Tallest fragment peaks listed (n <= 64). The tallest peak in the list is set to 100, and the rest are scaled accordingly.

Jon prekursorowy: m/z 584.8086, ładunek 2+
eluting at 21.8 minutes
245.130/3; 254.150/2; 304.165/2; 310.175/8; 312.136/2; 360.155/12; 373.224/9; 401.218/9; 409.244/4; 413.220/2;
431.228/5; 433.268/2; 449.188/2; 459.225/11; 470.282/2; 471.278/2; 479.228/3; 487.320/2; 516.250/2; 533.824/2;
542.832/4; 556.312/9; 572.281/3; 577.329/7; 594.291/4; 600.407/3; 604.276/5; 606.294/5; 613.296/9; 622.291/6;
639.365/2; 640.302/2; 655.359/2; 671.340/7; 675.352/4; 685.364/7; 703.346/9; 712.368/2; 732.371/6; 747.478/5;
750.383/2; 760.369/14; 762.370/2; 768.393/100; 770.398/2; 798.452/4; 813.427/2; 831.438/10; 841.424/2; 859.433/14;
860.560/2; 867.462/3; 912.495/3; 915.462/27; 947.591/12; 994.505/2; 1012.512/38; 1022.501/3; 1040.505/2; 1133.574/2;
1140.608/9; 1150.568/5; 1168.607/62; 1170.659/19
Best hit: [+27.9949]-KPFPDFVYK
P(correct): 85%
Next best: anything else (confidence 15%)
Modified residues: formylation on the N-terminus | Calculated mass: 1167.5964 Da | Precursor mass error: +5.3 ppm | Share of listed intensity explained: 73% | Bonds covered: 8 of 8 | Protein's organism: Mus musculus | Residues the ladder does not order: none
Interpreted peaks: 245.130 -> internal PF | 254.150 -> b2 | 310.175 -> y2 | 360.155 -> internal FPD | 373.224 -> a3 | 401.218 -> b3 | 409.244 -> y3 | 459.225 -> internal PDFV | 556.312 -> y4 | 604.276 -> internal PFPDF | 613.296 -> b5 | 622.291 -> internal PDFVY | 671.340 -> y5 | 703.346 -> internal PFPDFV | 732.371 -> a6 | 750.383 -> y6-H2O | 760.369 -> b6 | 768.393 -> y6 | 831.438 -> a7 | 841.424 -> b7-H2O | 859.433 -> b7 | 915.462 -> y7 | 994.505 -> y8-H2O | 1012.512 -> y8 | 1022.501 -> b8 | 1168.607 -> parent

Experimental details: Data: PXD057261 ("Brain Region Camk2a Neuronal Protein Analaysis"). In terms of species, the sample is from Mus musculus. The sample: extract: BONCAT-labelled protein enrichment (DBCO beads). Proteins were cut into peptides with trypsin. Spectra were acquired on timsTOF Pro.